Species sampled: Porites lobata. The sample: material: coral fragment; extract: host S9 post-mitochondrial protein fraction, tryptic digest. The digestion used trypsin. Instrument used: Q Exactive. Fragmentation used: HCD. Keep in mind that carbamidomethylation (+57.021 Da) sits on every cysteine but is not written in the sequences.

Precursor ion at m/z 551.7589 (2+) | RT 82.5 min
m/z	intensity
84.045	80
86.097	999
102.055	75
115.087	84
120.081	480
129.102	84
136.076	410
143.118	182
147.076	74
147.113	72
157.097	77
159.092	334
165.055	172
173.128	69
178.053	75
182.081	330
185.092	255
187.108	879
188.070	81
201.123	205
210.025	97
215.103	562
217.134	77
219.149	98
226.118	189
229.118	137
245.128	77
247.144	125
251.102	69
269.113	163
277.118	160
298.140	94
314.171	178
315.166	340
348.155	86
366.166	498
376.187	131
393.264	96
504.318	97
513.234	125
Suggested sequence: DVVFEFPSY (prob. 99%)
Mods: none | Theoretical neutral mass: 1101.5019 Da | Matched intensity: 59% | Backbone bonds with an ion: 6 of 8 | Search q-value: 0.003 | Organism: Porites lobata | Measured neutral mass: 1101.503 Da | Specificity: one end was not made by the enzyme | Stretches of unproven order: D1-V2, F4-E5
Fragment assignments:
immonium E-H2O: 84.045
immonium E: 102.055
immonium F: 120.081
immonium Y: 136.076
int(PS-CO): 157.097
y1: 182.081
int(PS): 185.092
a2: 187.108
b2: 215.103
int(FP-CO): 217.134
int(VF-CO): 219.149
int(FP): 245.128
int(VF): 247.144
y2-H2O: 251.102
y2: 269.113
int(FE): 277.118
b3: 314.171
y3-H2O: 348.155
y3: 366.166
int(VFE): 376.187
y4: 513.234